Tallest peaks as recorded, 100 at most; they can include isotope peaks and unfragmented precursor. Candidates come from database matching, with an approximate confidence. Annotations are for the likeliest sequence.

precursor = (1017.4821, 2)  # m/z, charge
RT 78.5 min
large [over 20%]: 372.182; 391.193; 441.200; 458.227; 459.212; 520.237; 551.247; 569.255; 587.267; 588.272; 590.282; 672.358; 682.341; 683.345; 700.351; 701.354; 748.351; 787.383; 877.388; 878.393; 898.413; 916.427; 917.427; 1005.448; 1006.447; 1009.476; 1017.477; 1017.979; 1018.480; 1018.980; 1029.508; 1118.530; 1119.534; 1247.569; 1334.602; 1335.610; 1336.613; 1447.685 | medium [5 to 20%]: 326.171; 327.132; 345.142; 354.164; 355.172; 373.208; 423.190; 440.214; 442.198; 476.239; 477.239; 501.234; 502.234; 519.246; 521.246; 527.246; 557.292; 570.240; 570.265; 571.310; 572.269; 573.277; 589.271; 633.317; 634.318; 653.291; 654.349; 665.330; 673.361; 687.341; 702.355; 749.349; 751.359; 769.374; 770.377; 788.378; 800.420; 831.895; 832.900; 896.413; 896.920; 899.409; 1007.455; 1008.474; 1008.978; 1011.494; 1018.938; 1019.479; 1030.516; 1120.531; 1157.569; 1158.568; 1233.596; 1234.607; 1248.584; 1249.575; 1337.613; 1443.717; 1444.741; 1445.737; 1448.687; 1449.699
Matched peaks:
391.193: y3
520.237: y4
633.317: y5
748.351: y6
877.388: y7
1005.448: y8
1118.530: y9
1247.569: y10
1334.602: y11
1447.685: y12
831.895: y14++
896.413: y15++
372.182: b3
459.212: b4
587.267: b5
700.351: b6
787.383: b7
916.427: b8
1029.508: b9
1157.569: b10
354.164: b3-H2O
441.200: b4-H2O
569.255: b5-H2O
570.240: b5-NH3
682.341: b6-H2O
769.374: b7-H2O
898.413: b8-H2O
1011.494: b9-H2O
672.358: a6
1008.474: precursor-H2O++
1008.978: precursor-NH3++
1017.477: precursor++
327.132: internal-ESQ-H2O
345.142: internal-ESQ
458.227: internal-LESQ
588.272: b5 isotope
589.271: b5 2nd isotope
634.318: y5 isotope
673.361: a6 isotope
683.345: b6-H2O isotope
701.354: b6 isotope
702.355: b6 2nd isotope
749.349: y6 isotope
770.377: b7-H2O isotope
878.393: y7 isotope
896.920: y15++ isotope
899.409: b8-H2O isotope
917.427: b8 isotope
1006.447: y8 isotope
1007.455: y8 2nd isotope
1009.476: precursor-NH3++ isotope
1017.979: precursor++ isotope
1018.480: precursor++ 2nd isotope
1018.980: precursor++ 3rd isotope
1030.516: b9 isotope
1119.534: y9 isotope
1120.531: y9 2nd isotope
1158.568: b10 isotope
1335.610: y11 isotope
1336.613: y11 2nd isotope
1337.613: y11 3rd isotope
1448.687: y12 isotope
1449.699: y12 2nd isotope
Possible identities:
#1 ELESQISELQEDLESER	high
Molecular formula: C83H136N22O37
Monoisotopic mass: 2032.9437 Da
Matched intensity: 83%
Protein match: Myosin-9 (MYH9, P35579)
Species: Homo sapiens
Residues the ladder does not order: E1-L2, S15-R17

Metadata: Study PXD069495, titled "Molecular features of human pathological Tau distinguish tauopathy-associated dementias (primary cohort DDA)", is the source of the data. The sample originates from Homo sapiens. Experimental condition: material: cerebral cortex; clinical group: Alzheimer disease; extract: sarkosyl-insoluble fraction. For digestion, trypsin was used. Mass spectrometer: timsTOF Pro.